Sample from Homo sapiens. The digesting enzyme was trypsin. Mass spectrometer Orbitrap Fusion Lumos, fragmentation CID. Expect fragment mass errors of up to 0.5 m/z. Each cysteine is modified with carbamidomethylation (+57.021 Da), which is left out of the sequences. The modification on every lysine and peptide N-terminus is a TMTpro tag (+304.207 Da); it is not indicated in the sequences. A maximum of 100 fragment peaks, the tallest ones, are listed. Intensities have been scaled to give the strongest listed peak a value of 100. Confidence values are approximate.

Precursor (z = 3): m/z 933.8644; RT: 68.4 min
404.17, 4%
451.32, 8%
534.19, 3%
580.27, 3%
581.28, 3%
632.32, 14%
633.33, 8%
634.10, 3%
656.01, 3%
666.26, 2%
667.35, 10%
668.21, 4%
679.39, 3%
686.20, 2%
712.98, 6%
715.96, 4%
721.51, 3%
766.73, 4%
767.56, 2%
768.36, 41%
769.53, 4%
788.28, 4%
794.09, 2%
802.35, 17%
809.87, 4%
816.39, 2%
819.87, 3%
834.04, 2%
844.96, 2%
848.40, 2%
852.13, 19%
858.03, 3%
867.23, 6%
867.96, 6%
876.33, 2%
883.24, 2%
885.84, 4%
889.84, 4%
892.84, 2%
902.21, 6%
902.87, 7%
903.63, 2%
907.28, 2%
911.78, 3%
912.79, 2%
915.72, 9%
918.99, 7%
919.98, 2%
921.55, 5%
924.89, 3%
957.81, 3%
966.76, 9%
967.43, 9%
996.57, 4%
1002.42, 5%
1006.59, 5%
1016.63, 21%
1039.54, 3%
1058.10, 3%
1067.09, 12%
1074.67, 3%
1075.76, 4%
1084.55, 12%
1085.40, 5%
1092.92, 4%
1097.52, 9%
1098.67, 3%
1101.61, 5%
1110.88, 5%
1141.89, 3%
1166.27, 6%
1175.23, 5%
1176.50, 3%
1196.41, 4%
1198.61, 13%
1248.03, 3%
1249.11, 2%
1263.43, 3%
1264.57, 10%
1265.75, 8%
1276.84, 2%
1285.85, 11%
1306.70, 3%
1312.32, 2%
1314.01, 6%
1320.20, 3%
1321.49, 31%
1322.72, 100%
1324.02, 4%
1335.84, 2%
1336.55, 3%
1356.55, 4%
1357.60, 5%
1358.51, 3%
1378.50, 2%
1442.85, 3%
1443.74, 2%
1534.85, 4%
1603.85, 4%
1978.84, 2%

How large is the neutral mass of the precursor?
Subtract 1.00728 from the m/z and multiply the result by 3: 2798.571 Da.

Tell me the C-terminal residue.
K, that is, lysine.

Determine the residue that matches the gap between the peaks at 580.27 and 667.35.
That is a gap of 87.08, so it matches serine (S) (residue mass 87.03).

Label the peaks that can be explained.
451.32 y1 +K, 580.27 y2 +E, 667.35 y3 +S, 768.36 y4 +T, 996.57 y6 +EV, 1097.52 y7 +T, 1534.85 y12, 1006.59 y17++, 1084.55 y18++ +R, 1198.61 y20++ +LD, 404.17 b1 +V, 632.32 b3 +LD, 1039.54 b7, 1322.72 b10 +PEG, 1603.85 b13 +PLA, 802.35 b13++, 852.13 b14++ +V, 967.43 b16++ +TE, 1016.63 b17++ +V, 1067.09 b18++ +T, 1175.23 b20++ +SE, 668.21 y3 M+1, 769.53 y4 M+1, 1098.67 y7 M+1

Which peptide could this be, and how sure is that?
#1 VLDRPGPPEGPLAVTEVTSEK [very strong]

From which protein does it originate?
Titin (TTN, Q8WZ42), residues 22478 to 22498.

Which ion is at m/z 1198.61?
mz=1198.61; ion=y20++; description=the last 20 residues (LDRPGPPEGPLAVTEVTSEK), charge 2+

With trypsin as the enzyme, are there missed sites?
None present.

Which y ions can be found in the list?
y1, y2, y3, y4, y6, y7, y12, y17, y18 and y20.